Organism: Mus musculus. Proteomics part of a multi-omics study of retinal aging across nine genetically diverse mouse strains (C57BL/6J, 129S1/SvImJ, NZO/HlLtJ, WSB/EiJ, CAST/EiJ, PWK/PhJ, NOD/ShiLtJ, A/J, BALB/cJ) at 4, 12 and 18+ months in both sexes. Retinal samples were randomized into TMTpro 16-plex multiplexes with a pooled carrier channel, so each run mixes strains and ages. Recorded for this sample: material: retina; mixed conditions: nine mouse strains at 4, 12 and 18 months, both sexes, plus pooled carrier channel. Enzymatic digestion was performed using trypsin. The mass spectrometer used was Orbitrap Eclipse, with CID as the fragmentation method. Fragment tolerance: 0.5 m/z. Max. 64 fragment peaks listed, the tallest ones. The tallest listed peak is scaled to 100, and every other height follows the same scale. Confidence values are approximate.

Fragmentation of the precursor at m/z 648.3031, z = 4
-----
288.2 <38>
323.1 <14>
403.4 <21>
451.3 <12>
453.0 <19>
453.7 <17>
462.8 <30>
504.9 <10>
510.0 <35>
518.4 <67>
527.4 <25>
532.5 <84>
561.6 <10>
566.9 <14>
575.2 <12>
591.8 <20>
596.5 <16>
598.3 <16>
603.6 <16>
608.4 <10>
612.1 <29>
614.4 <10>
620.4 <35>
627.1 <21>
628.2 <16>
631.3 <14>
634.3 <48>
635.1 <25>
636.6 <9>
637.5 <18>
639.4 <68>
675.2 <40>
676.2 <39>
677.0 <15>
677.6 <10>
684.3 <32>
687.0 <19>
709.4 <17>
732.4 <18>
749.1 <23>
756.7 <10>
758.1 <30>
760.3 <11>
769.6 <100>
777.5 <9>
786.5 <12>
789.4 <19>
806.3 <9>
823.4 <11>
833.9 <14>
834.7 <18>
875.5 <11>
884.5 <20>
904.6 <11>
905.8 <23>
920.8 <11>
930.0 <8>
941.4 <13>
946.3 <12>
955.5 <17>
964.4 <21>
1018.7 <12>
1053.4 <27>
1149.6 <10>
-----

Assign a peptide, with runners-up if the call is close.
[TMTpro]-MC[Carbamidomethyl]INTEWGAFGDDGSLEDIR - very high, 99%

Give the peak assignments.
288.2 → y2
403.4 → y3
453.0 → y8++
462.8 → b5++
532.5 → y4
596.5 → b2
709.4 → b3
732.4 → y6
749.1 → b10-H2O++
758.1 → b10++
769.6 → y14++
786.5 → b11++
789.4 → y7
823.4 → b4
833.9 → y15++
884.5 → y16++
904.6 → y8
930.0 → b14++
941.4 → y17++
1053.4 → b6

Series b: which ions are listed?
b2, b3, b4, b5, b6, b10, b11 and b14.

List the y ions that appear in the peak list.
y2, y3, y4, y6, y7, y8, y14, y15, y16 and y17.

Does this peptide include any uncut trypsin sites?
None.

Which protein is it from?
Hexokinase-1 (Hk1, P17710), residues 311 to 330.